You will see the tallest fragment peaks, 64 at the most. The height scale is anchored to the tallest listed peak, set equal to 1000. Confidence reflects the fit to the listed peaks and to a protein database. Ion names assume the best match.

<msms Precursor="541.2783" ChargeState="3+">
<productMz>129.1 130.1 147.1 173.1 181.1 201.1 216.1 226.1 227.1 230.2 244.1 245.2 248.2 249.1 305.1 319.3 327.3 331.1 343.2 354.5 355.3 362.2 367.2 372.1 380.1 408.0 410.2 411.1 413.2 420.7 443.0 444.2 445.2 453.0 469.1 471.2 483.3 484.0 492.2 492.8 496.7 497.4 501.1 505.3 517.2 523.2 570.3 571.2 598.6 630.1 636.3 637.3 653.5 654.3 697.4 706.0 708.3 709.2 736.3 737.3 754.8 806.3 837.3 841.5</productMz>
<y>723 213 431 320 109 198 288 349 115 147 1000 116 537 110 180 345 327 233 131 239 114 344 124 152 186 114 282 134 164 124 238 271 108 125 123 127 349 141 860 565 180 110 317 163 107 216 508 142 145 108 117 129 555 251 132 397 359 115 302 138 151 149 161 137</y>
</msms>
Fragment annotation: {"y1": 147.1, "y2": 244.1, "y5": 570.3, "y8++": 496.7, "y13++": 754.8, "b2": 201.1, "b4": 444.2, "b6": 630.1, "b13+++": 492.8, "y1-H2O": 129.1, "y2-H2O": 226.1, "y6-H3PO4": 653.5, "y13-H3PO4++": 706.0, "a2": 173.1, "y3 or b7++": 372.1, "b4 iso1": 445.2, "y5 iso1": 571.2, "y6-H3PO4 iso1": 654.3}
Peptide: ISQDADLKT(+79.97)PTKPK 99%
Modifications: phosphorylation on T9 | Chemical formula: C67H117N18O26P | Share of listed intensity explained: 40% | Cleavages seen: 7 of 13 | Measured neutral mass: 1620.813 Da

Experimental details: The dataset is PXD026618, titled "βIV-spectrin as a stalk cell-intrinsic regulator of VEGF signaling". The sample originates from Mus musculus. Sample details: material: endothelial cells; extract: phosphopeptide enrichment, Fe-NTA. Which instrument? Orbitrap Fusion Lumos. Fragment tolerance: 0.5 m/z.